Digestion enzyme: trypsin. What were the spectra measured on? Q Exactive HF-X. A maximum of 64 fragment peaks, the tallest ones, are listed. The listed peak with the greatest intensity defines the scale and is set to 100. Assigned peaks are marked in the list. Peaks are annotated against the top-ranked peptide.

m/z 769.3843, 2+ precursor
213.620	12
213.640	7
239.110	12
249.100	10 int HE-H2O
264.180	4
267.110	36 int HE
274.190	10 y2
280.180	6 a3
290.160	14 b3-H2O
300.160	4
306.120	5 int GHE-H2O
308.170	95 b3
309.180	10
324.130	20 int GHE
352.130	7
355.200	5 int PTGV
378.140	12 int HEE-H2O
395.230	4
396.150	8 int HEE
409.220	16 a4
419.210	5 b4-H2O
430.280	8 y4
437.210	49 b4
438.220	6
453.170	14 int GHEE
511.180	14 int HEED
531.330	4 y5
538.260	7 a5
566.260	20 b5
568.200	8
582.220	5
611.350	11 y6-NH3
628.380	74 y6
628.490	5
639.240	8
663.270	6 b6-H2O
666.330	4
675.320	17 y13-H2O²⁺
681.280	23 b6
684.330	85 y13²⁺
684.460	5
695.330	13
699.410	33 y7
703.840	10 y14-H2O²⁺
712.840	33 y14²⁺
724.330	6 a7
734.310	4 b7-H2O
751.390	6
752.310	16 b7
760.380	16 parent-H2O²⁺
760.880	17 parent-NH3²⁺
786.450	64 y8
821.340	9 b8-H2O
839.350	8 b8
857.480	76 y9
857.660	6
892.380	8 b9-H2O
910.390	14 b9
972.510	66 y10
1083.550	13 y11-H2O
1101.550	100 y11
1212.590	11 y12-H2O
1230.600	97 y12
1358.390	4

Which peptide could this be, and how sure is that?
IGHEEDASAPTGVVR
Estimated confidence: firm
Alternative assignments: none in contention

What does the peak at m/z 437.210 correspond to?
m/z 437.210, ion b4, the first 4 residues (IGHE), charge 1+.

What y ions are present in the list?
y2, y4, y5, y6, y7, y8, y9, y10, y11, y12, y13 and y14.